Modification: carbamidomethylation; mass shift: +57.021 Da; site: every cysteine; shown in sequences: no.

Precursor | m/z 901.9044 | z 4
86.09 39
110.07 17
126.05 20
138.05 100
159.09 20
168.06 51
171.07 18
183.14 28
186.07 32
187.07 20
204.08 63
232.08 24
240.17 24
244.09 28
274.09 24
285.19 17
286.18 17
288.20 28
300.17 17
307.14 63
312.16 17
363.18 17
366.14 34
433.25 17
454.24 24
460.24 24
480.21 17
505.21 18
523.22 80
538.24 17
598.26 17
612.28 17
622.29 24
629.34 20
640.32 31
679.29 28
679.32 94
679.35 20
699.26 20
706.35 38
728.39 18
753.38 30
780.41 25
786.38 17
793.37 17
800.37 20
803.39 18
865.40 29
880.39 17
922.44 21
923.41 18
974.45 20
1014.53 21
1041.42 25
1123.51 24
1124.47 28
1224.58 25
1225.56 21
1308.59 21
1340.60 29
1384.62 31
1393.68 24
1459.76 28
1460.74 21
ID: GEGPIWLDNLHCTGNEATLAACTSNGWGVTDCK
P(correct): 90%
Elemental formula: C151H230N44O53S3 | Error: +1.9 ppm | Protein match: Lysyl oxidase homolog 2 (LOXL2, Q9Y4K0) | Residues: 117-149 | Measured neutral mass: 3603.588 Da | Residues the ladder does not order: G1-E2, P4-W6, D8-G26, T30-D31, C32-K33
Ion assignments: 307.14 -> y2, 523.22 -> y4, 622.29 -> y5, 679.32 -> y6, 865.40 -> y7, 187.07 -> b2, 244.09 -> b3, 640.32 -> b6, 753.38 -> b7, 505.21 -> y4-H2O, 974.45 -> b18-H2O++, 86.09 -> imm(L/I), 159.09 -> imm(W)

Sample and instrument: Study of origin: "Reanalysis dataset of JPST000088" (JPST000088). Sample organism: Homo sapiens. Protease: trypsin. Data were collected on TripleTOF 5600.